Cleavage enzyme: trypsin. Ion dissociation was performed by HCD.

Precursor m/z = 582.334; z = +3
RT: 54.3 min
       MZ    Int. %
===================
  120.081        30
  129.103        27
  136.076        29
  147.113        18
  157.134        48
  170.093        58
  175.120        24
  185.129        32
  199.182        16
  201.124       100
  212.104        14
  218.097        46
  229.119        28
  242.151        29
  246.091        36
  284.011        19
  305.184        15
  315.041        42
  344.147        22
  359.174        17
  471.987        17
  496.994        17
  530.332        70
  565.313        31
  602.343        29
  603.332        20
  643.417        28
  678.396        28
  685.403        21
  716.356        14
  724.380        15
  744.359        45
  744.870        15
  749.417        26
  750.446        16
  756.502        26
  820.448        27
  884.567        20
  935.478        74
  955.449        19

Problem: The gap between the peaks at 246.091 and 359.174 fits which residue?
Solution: The spacing comes out at 113.083. That corresponds to leucine or isoleucine (L/I), residue mass 113.084.

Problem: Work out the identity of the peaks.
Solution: 120.081 (imm. F) | 129.103 (y1-18) | 147.113 (y1) | 201.124 (y2-17) | 218.097 (a2) | 246.091 (b2) | 305.184 (y3) | 359.174 (b3) | 530.332 (y5) | 643.417 (y6) | 685.403 (y12-17^2) | 750.446 (y13^2) | 756.502 (y7) | 884.567 (y8)

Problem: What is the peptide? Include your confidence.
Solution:
- NMLQFNLQILPKSAK: 99%

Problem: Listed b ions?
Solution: b2 and b3.